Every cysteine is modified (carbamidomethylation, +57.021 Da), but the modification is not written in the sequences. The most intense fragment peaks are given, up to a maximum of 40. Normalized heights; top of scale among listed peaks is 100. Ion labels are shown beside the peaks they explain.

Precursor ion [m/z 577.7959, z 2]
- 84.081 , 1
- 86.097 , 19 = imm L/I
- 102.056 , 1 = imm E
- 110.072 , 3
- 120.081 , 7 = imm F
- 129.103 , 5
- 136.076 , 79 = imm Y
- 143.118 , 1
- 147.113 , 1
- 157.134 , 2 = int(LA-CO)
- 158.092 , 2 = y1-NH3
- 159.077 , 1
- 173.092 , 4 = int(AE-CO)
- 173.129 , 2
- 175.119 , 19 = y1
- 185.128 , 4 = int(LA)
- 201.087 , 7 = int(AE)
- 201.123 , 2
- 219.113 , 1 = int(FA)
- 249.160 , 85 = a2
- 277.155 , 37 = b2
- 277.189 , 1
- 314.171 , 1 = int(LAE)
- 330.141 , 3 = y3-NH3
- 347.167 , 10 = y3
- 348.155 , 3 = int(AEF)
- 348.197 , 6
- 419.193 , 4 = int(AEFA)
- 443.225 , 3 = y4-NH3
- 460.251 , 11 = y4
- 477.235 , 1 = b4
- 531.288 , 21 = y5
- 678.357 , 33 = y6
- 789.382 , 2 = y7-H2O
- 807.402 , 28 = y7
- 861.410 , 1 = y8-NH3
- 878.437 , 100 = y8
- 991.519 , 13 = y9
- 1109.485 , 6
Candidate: YLAEFAIGDR (0.99)
Mods: none
Elemental formula: C53H79N13O16
Precursor mass error: +0.4 ppm
Explained intensity: 94%
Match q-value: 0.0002
Protein's organism: Verticillium dahliae
Stretches of unproven order: G8-D9

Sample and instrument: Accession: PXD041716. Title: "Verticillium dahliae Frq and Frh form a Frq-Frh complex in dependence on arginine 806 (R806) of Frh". Species: Verticillium dahliae JR2. Experimental condition: strain: JR2; material: mycelium; medium: simulated xylem medium; time: 2 days; extract: GFP pull-down eluate. The protease here was trypsin. Measured on Q Exactive HF. Fragment peaks have been charge-reduced to 1+ wherever their charge could be determined.